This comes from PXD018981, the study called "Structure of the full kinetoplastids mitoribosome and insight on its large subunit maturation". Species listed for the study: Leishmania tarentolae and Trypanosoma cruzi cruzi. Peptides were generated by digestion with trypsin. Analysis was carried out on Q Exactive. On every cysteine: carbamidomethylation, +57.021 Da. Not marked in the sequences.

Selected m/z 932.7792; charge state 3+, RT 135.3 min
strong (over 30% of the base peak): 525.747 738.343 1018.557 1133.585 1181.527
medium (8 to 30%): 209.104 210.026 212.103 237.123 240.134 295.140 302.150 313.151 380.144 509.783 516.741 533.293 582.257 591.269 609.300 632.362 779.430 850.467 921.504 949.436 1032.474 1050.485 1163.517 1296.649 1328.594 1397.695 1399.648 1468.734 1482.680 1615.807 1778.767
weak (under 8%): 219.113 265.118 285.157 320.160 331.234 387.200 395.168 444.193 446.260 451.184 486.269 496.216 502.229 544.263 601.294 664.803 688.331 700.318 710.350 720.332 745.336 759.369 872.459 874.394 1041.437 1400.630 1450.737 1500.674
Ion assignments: 331.234 [y3], 446.260 [y4], 533.293 [y5], 632.362 [y6], 779.430 [y7], 850.467 [y8], 921.504 [y9], 1018.557 [y10], 509.783 [y10++], 1133.585 [y11], 1296.649 [y12], 1397.695 [y13], 1468.734 [y14], 1615.807 [y15], 209.104 [b2], 395.168 [b4], 496.216 [b5], 609.300 [b6], 738.343 [b7], 949.436 [b9], 1050.485 [b10], 525.747 [b10++], 1181.527 [b11], 591.269 [b11++], 1328.594 [b12], 664.803 [b12++], 700.318 [b13++], 1500.674 [b14], 1778.767 [b16], 720.332 [b7-H2O], 1032.474 [b10-H2O], 516.741 [b10-H2O++], 1163.517 [b11-H2O], 582.257 [b11-H2O++], 1482.680 [b14-H2O], 710.350 [a7], 212.103 [int PN], 219.113 [int FA], 237.123 [int TY-CO], 240.134 [int PAA], 265.118 [int TY], 295.140 [int PNT-H2O], 302.150 [int FAT-H2O], 313.151 [int PNT], 320.160 [int FAT], 380.144 [int TYD], 387.200 [int PAAF], 444.193 [int PNTM], 451.184 [int ATYD], 486.269 [int PAAFV]
Leading candidate: HAGETLEPNTMFATYDPAAFVSDAIK
Reliability: high, 99%
Modified residues: none
Precursor error: +1.6 ppm
Bond coverage: 20 of 25
From protein: Uncharacterized protein (LtaPh_1301300, A0A640KC34)
Taxon: Leishmania tarentolae
Stretches of unproven order: H1-A2, G3-E4, P8-N9, A24-K26